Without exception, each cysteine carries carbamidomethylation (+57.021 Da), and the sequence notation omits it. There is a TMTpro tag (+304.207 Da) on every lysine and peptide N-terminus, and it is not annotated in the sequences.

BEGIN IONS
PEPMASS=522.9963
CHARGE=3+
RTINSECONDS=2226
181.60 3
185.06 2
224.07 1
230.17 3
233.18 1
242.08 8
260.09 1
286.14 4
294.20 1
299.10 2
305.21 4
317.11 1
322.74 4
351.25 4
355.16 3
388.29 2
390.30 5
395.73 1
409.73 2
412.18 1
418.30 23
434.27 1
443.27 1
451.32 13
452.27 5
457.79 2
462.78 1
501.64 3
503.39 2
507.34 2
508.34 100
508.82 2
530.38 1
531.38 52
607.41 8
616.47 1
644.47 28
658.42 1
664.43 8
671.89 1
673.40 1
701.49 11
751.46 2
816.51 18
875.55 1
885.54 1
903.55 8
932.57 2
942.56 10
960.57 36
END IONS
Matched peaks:
m/z 451.32: y1 +K
m/z 508.34: y2 +G
m/z 607.41: y3 +V
m/z 664.43: y4 +G
m/z 751.46: y5 +S
m/z 418.30: b1 +L
m/z 531.38: b2 +L
m/z 644.47: b3 +I
m/z 701.49: b4 +G
m/z 816.51: b5 +D
m/z 903.55: b6 +S
m/z 960.57: b7 +G
m/z 885.54: b6-H2O
m/z 942.56: b7-H2O
m/z 390.30: a1
m/z 503.39: a2
m/z 616.47: a3
m/z 875.55: a6
m/z 932.57: a7
m/z 242.08: internal GDS-H2O
m/z 260.09: internal GDS
m/z 286.14: internal IGD
m/z 317.11: internal GDSG
m/z 305.21: whole tag
Candidates, best first:
1) LLIGDSGVGK - 0.60
2) IILGDSGVGK - 0.25
3) LIIGDSGVGK - 0.10
Leucine and isoleucine cannot be told apart here.

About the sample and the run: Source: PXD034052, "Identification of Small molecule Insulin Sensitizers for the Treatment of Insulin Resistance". Sample from Mus musculus. Sample details: multiplex: pooled TMTpro-16plex channels of mixed experimental conditions. The proteins were cleaved with trypsin. For these measurements the instrument was Orbitrap Eclipse and fragmentation was done by HCD.